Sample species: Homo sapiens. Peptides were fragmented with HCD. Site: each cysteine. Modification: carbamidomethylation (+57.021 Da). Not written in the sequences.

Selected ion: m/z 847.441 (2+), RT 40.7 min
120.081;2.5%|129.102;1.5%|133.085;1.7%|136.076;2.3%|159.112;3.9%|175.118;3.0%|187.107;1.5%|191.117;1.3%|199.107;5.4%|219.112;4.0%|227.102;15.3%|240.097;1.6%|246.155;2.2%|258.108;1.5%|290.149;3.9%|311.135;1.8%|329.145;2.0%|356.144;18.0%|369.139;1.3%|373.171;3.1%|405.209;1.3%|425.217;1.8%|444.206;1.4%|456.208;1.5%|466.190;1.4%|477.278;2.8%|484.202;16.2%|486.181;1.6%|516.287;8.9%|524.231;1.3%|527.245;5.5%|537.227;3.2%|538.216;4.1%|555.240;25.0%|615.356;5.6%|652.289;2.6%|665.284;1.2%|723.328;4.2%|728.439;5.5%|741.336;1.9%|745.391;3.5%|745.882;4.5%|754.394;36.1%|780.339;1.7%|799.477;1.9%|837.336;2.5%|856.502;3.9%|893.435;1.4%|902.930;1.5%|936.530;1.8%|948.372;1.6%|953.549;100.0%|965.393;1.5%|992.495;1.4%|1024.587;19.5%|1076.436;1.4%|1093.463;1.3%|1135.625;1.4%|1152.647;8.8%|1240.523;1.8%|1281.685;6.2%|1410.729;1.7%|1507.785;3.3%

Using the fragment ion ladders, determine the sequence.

For the precursor at m/z 847.441 in charge state 2+, the neutral mass is 1692.867 Da.

With water plus a proton (19.018) as the starting point, the y ladder from the C-terminus reads:
y1 175.118: +156.100 = R
y2 246.155: +71.037 = A
y(n) 516.287: +270.132 = a gap that may be N + R (this step gives no order)
y(n) 615.356: +99.069 = V
y(n) 728.439: +113.083 = L/I
y(n) 799.477: +71.038 = A
y(n) 856.502: +57.025 = G
y(n) 953.549: +97.047 = P
y(n) 1024.587: +71.038 = A
y(n) 1152.647: +128.060 = Q
y(n) 1281.685: +129.038 = E
y(n) 1410.729: +129.044 = E
y(n) 1507.785: +97.056 = P
Gap between the last y ion and the whole peptide (MH+): 186.09 = a gap that may be W, or S + V (this step gives no order)

We read the b series from the N-terminus, starting from a proton (1.007):
b2 187.107: +186.100 = a gap that may be S + V (this step gives no order)
b(n) 741.336: +554.229 = a gap of unknown composition

Putting the steps together: <186.100>PEEQAPGALV<270.132>AR. This is not a full sequence. L stands for leucine or isoleucine, which have the same mass.

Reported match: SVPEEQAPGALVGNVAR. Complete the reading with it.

- SV: calculated 186.100, observed 186.100
- GNV: calculated 270.133, observed 270.132
The whole peptide comes to 1692.879 Da, against 1692.867 measured.

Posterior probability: 99%
Labelled peaks: 953.549: y10+ | 754.394: y15++ | 555.240: internal PEEQA | 1024.587: y11+ | 356.144: internal PEE | 484.202: internal PEEQ | 227.102: internal PE | 516.287: y5+ | 1152.647: y12+ | 1281.685: y13+ | 615.356: y6+ | 728.439: y7+ | 199.107: internal PE-CO | 745.882: y15-NH3++ | 723.328: b7-H2O+ | 856.502: y9+ | 159.112: a2+ | 745.391: y15-H2O++ | 1507.785: y15+ | 175.118: y1+ | 477.278: y10++ | 652.289: b6-H2O+ | 246.155: y2+ | 329.145: internal EQA | 741.336: b7+ | 799.477: y8+ | 936.530: y10-NH3+ | 311.135: internal EQA-H2O | 1410.729: y14+ | 240.097: internal EQ-H2O | 258.108: internal EQ | 187.107: b2+ | 1135.625: y12-NH3+ | 524.231: b5-H2O+